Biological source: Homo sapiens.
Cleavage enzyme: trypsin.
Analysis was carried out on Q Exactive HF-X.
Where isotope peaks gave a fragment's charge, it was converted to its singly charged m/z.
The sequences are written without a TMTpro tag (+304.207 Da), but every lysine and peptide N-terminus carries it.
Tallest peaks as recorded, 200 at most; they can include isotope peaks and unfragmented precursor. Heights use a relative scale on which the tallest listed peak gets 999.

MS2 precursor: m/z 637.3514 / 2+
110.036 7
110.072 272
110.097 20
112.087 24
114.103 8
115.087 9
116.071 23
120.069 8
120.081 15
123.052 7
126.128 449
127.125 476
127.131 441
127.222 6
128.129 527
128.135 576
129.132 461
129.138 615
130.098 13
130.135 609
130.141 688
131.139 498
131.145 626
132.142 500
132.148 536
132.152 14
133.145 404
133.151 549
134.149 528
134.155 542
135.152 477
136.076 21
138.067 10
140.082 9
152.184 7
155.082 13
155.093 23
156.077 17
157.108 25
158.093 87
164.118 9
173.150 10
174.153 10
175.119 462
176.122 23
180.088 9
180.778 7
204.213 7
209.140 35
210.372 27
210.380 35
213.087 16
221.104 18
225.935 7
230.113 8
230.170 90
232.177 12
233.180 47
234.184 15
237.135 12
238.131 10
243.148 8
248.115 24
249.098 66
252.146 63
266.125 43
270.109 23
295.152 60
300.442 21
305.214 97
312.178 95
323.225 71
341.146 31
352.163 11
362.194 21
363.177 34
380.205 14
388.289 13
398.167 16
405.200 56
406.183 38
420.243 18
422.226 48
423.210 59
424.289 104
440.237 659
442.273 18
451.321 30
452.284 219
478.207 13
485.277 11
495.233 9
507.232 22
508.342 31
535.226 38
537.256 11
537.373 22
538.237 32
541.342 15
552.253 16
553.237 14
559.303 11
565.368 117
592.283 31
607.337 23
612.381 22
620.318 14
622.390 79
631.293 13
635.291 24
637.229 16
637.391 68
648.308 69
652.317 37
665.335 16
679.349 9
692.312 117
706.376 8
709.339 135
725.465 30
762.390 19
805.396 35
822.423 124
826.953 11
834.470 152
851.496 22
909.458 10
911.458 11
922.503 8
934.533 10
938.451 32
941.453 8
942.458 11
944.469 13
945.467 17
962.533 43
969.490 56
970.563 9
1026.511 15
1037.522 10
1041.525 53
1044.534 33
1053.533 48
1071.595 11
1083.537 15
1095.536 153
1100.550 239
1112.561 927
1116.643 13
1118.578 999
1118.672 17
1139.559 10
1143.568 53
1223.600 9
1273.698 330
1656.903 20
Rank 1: FIGPDQHR, probability 0.99
Modified residues: only the fixed ones; Elemental formula: C51[13C]7H89N15[15N]2O15; Error: -1.3 ppm; Share of listed intensity explained: 75%; Source protein: Small ribosomal subunit protein mS39 (PTCD3, Q96EY7); Species: Homo sapiens; Neutral mass: 1272.688 Da
Matched peaks:
130.14 → tag reporter
440.24 → y3+
131.15 → tag reporter
129.14 → tag reporter
130.14 → tag reporter
128.14 → tag reporter
133.15 → tag reporter
134.16 → tag reporter
132.15 → tag reporter
134.15 → tag reporter
128.13 → tag reporter
132.14 → tag reporter
131.14 → tag reporter
135.15 → tag reporter
127.13 → tag reporter
175.12 → y1+
129.13 → tag reporter
126.13 → tag reporter
127.13 → tag reporter
133.15 → tag reporter
1273.70 → parent+
110.07 → imm(H)
452.28 → b1+
834.47 → b5+
709.34 → y6+
822.42 → y7+
565.37 → b2+
692.31 → y6-NH3+
424.29 → a1+
305.21 → whole tag
312.18 → y2+
158.09 → y1-NH3+
622.39 → b3+
295.15 → y2-NH3+
423.21 → y3-NH3+
422.23 → y3-H2O+
962.53 → b6+
652.32 → y5+
805.40 → y7-NH3+
538.24 → y4-NH3+
341.15 → int. PDQ
157.11 → y1-H2O+
112.09 → imm(R-NH3)
635.29 → y5-NH3+
270.11 → int. GPD
176.12 → y1+ iso1
537.37 → a2+
398.17 → int. GPDQ
120.08 → imm(F)
132.15 → tag reporter
478.21 → int. PDQH
537.26 → y4-H2O+
934.53 → a6+